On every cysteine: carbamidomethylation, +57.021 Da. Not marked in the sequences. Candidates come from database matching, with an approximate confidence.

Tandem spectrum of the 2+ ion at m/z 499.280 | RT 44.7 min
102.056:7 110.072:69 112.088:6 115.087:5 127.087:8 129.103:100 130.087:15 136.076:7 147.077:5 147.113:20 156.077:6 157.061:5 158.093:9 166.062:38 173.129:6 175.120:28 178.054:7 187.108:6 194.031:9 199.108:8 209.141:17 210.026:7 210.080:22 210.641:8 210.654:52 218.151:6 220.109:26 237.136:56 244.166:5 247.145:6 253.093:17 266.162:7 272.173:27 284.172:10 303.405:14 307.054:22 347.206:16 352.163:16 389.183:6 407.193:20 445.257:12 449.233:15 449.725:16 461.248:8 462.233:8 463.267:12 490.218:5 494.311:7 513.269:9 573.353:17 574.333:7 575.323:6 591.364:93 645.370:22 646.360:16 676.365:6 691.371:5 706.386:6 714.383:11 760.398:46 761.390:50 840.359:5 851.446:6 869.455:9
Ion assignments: 147.113 y1 | 284.172 y2 | 494.311 y4 | 591.364 y5 | 706.386 y6 | 869.455 y7 | 407.193 b3 | 714.383 b6 | 851.446 b7 | 129.103 y1-H2O | 130.087 y1-NH3 | 266.162 y2-H2O | 574.333 y5-NH3 | 389.183 b3-H2O | 445.257 internal-PPLH | 110.072 imm(H) | 136.076 imm(Y)
Plausible peptides: {"KYDPPLHK": "99%"}
Modified residues: none
Chemical formula: C47H72N12O12
Intensity explained: 36%
Bonds covered: 6 of 7
Taxon: Drosophila melanogaster
Observed mass: 996.545 Da
Residues whose order the peaks leave open: P5-L6

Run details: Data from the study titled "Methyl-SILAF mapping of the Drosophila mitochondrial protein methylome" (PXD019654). Organism of origin: Drosophila melanogaster. Protease used: trypsin. Fragmentation: HCD.